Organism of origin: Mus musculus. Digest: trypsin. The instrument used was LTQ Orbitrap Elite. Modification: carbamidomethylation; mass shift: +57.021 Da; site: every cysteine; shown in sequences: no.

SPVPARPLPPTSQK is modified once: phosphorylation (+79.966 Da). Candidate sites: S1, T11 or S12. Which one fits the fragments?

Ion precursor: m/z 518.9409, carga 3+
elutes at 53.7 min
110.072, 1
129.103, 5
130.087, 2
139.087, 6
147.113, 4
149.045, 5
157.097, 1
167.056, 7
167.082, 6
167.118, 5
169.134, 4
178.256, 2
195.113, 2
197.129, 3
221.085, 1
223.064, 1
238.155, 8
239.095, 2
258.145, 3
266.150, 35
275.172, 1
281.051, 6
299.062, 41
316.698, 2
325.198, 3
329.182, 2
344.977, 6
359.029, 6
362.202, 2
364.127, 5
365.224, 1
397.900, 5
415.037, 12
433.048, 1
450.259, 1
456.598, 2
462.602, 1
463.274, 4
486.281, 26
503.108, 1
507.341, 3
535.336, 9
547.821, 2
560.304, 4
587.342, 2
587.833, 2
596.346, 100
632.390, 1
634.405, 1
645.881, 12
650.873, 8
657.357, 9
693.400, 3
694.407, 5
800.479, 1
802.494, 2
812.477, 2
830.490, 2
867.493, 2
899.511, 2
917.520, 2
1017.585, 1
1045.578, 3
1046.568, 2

The assignment to S1 agrees with y11^2 at 596.346, y12^2 at 645.881 and y6 at 657.357, while the assignment to T11 does not. With the modification on S1 there is a fit to y11^2 at 596.346, y12^2 at 645.881 and y6 at 657.357; with it on S12 there is not. site: S1 | peptide: S[+79.9663]PVPARPLPPTSQK.

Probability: 99%
Assigned peaks:
596.346	y11^2
266.150	b3-H3PO4
486.281	precursor-H3PO4^3
645.881	y12^2
657.357	y6
535.336	int. PARPL
167.082	b2-H3PO4
167.118	int. PP-CO
129.103	y1-H2O
364.127	b3
397.900	y11^3
694.407	y13^2
169.134	int. PV-CO
463.274	y13^3
147.113	y1
560.304	y5
325.198	int. PAR
197.129	int. PV
258.145	y2-NH3
362.202	y3
329.182	y6^2
867.493	y8
195.113	int. PP
547.821	y10^2
587.833	y11-NH3^2
130.087	y1-NH3
587.342	y11-H2O^2
275.172	y2
800.479	b8-H3PO4
632.390	int. PARPLP